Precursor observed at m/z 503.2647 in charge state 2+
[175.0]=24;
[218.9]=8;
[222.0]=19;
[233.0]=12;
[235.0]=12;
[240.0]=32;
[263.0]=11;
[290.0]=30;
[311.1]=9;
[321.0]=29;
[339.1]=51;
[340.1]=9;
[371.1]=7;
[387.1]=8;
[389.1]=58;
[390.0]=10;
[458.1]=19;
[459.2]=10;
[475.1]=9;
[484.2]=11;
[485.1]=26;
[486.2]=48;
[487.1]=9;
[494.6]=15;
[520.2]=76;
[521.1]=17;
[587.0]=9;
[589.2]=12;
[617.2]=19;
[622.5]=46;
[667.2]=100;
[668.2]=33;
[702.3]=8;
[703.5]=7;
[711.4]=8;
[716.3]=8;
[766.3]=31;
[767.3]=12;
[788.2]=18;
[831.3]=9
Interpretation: [-17.0265]-QKVFMVDR
Conf.: 0.99
Close rivals: -
Calculated mass: 1004.5113 Da | Mass error: +3.5 ppm | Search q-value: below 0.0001 | Species: Escherichia coli | Residues whose order the peaks leave open: Q1-K2
What each peak is:
ion	m/z
y(1)	175.0
b(2)-H2O	222.0
b(2)	240.0
y(2)	290.0
a(3)	311.1
b(3)-H2O	321.0
b(3)	339.1
y(3)-H2O	371.1
y(3)	389.1
y(3)+i	390.0
a(4)	458.1
b(4)	486.2
b(4)+i	487.1
y(4)	520.2
y(4)+i	521.1
a(5)	589.2
b(5)	617.2
y(5)	667.2
y(5)+i	668.2
b(6)	716.3
y(6)	766.3
y(6)+i	767.3
b(7)	831.3

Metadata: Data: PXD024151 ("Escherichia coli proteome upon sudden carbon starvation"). Taxonomy: Escherichia coli. The sample: material: cells. The digesting enzyme was trypsin. Spectra from LTQ Orbitrap Elite, fragmentation method CID. Expect fragment mass errors of up to 0.5 m/z.